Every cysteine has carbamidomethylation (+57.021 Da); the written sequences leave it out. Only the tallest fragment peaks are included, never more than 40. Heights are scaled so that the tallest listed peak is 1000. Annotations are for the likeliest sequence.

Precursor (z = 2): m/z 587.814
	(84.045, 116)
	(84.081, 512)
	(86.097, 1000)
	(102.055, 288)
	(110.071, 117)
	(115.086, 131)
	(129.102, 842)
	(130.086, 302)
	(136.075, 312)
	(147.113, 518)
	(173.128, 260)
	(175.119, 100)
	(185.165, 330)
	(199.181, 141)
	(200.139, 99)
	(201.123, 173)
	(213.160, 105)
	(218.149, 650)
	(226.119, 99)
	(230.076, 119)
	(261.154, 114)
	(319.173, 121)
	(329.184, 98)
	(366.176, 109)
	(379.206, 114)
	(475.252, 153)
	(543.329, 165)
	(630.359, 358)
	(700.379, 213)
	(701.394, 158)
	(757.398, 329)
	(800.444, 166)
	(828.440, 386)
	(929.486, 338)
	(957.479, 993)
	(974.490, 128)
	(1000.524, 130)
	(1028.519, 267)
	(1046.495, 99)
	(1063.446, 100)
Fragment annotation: a1 = 84.045, K-NH3 immonium = 84.081, L/I immonium = 86.097, E immonium = 102.055, y1-H2O = 129.102, y1-NH3 = 130.086, Y immonium = 136.075, y1 = 147.113, y2-H2O = 200.139, y2-NH3 = 201.123, y2 = 218.149, y3-H2O = 329.184, b7++ = 379.206, y5 = 475.252, b6 = 700.379, b7 = 757.398, a8 = 800.444, b8 = 828.440, a9 = 929.486, b9 = 957.479, a10 = 1000.524, b10 = 1028.519
Potential peptides:
* [-17.0265]-QRGVYLGAEAK 99%
Mods: cyclisation to pyroglutamate on the N-terminus | Molecular formula: C52H83N15O16 | Monoisotopic mass: 1173.6142 Da | Matched intensity: 74% | Bonds covered: 5 of 10 | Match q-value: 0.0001 | Taxon: Sordaria macrospora | Observed mass: 1173.613 Da

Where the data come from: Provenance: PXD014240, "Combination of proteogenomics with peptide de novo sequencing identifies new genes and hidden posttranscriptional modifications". The specimen is from Sordaria macrospora. Conditions of this sample: strain: R19027 (wild type); genotype: wild type; genome: PRJNA391581; material: mycelium; time: 7 days; medium: BMM liquid medium; method: trypsin digestion, pH 8. The sample was digested using trypsin.